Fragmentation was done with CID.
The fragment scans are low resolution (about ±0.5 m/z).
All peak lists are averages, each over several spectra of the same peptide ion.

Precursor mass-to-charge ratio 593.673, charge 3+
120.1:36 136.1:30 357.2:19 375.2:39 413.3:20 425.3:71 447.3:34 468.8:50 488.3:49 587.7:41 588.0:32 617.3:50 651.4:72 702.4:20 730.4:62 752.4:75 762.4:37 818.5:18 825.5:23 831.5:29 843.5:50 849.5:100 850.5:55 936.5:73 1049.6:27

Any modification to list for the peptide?
Negative.

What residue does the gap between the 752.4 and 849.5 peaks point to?
Gap: 97.1 | Match: proline (P) | Residue mass: 97.1

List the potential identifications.
FGLEGLLLSPTYLSLR (confidence 99%)

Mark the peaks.
120.1 = imm. F | 136.1 = imm. Y | 357.2 = y3-H2O | 375.2 = y3 | 413.3 = b8-H2O^2 | 425.3 = y7^2 | 447.3 = b4 | 468.8 = y8^2 | 488.3 = y4 | 587.7 = p-H2O^3 | 617.3 = b6 | 651.4 = y5 | 702.4 = a7 | 730.4 = b7 | 752.4 = y6 | 825.5 = b8-H2O | 831.5 = y7-H2O | 843.5 = b8 | 849.5 = y7 | 850.5 = y7 isotope | 936.5 = y8 | 1049.6 = y9

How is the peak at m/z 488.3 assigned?
Identity of m/z 488.3: y4 - the last 4 residues (LSLR), charge 1+.

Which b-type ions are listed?
b4, b6, b7 and b8.

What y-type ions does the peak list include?
y3, y4, y5, y6, y7, y8 and y9.